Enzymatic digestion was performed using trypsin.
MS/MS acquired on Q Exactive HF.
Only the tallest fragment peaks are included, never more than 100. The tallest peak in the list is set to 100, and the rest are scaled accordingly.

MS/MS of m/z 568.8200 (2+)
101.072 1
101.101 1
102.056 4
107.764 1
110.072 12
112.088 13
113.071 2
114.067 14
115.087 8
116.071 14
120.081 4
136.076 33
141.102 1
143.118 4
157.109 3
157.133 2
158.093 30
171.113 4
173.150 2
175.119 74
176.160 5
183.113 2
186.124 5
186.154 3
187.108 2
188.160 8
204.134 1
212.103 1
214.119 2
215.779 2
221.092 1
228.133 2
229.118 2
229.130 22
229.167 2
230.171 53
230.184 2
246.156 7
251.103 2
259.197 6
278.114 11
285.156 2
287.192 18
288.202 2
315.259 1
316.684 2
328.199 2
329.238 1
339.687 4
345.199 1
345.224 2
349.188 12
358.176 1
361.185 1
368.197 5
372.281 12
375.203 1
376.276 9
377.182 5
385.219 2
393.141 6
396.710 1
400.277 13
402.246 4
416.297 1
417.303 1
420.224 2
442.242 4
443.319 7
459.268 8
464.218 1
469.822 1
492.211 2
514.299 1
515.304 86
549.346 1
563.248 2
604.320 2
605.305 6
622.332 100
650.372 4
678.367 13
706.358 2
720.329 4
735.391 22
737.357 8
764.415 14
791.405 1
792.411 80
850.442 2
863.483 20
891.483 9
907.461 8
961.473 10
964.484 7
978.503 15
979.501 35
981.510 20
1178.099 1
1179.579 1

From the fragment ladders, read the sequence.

For the precursor at m/z 568.8200 in charge state 2+, the neutral mass is 1135.625 Da.

From a start of water plus a proton (19.018), the y ions read from the C-terminal end:
y1 175.119: +156.101 = R
y2 246.156: +71.037 = A
y3 345.224: +99.068 = V
y4 402.246: +57.022 = G
y5 459.268: +57.022 = G
y6 622.332: +163.064 = Y
y7 737.357: +115.025 = D
y8 850.442: +113.085 = L/I
From the final y ion to the whole peptide (MH+): 286.19 = G with the terminal +229.16

Reading from the N-terminal end, the b series starts at a proton (1.007):
b1 287.192: +286.185 = G with the terminal +229.16
b2 400.277: +113.085 = L/I
b3 515.304: +115.027 = D
b4 678.367: +163.063 = Y
b5 735.391: +57.024 = G
b6 792.411: +57.020 = G
b7 891.483: +99.072 = V
Final b -> MH+ less water: 227.14 = maybe A + R, or L/I + N, or Q + V; order not shown

The match is the peptide [TMT6plex]-GLDYGGVAR. Its calculated mass is 1135.619 Da. The ladders do not distinguish L from I.

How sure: confident
Fragment matches: [(112.088, "immonium R-NH3"), (136.076, "immonium Y"), (143.118, "int VA-CO"), (157.109, "y1-H2O+"), (158.093, "y1-NH3+"), (171.113, "int VA"), (175.119, "y1+"), (214.119, "int GGV"), (221.092, "int YG"), (228.133, "int GVA"), (229.118, "int LD"), (229.130, "y2-NH3+"), (230.171, "whole tag"), (246.156, "y2+"), (259.197, "a1+"), (278.114, "int YGG"), (285.156, "int GGVA"), (287.192, "b1+"), (328.199, "y3-NH3+"), (345.224, "y3+"), (372.281, "a2+"), (377.182, "int YGGV"), (385.219, "y4-NH3+"), (393.141, "int DYGG"), (400.277, "b2+"), (402.246, "y4+"), (442.242, "y5-NH3+"), (459.268, "y5+"), (515.304, "b3+"), (605.305, "y6-NH3+"), (622.332, "y6+"), (650.372, "a4+"), (678.367, "b4+"), (720.329, "y7-NH3+"), (735.391, "b5+"), (737.357, "y7+"), (764.415, "a6+"), (792.411, "b6+"), (850.442, "y8+"), (863.483, "a7+"), (891.483, "b7+")]